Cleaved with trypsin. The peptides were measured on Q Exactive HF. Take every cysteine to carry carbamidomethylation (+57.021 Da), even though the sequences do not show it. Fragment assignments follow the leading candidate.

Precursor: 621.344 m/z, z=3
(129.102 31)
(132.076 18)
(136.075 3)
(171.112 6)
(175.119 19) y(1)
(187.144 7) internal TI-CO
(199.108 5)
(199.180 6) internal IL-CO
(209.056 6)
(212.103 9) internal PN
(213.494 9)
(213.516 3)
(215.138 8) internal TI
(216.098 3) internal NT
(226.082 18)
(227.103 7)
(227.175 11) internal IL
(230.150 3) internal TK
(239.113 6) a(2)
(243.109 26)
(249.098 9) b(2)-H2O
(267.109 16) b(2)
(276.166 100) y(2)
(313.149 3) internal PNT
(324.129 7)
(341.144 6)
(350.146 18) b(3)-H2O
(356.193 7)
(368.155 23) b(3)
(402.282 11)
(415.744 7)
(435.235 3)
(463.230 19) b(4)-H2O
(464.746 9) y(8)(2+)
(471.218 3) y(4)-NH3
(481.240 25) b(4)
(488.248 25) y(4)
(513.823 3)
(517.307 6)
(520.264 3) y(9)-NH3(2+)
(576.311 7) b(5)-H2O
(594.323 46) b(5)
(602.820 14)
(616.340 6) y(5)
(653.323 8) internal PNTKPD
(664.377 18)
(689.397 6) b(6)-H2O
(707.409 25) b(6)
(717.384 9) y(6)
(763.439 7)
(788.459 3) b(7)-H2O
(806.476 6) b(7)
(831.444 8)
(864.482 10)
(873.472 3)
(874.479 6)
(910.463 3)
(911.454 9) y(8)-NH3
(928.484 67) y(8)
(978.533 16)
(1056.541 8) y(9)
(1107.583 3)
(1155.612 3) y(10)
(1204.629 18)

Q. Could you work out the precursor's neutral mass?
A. With 1.00728 as the proton mass, (m/z − 1.00728) × 3 = 1861.010 Da.

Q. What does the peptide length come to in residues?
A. Residues: 16.

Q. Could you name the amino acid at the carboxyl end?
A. It is arginine (R).

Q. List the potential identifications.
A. (ac)-SHTILLVQPNTKPDTR
Confidence: very strong
Close rivals: n/a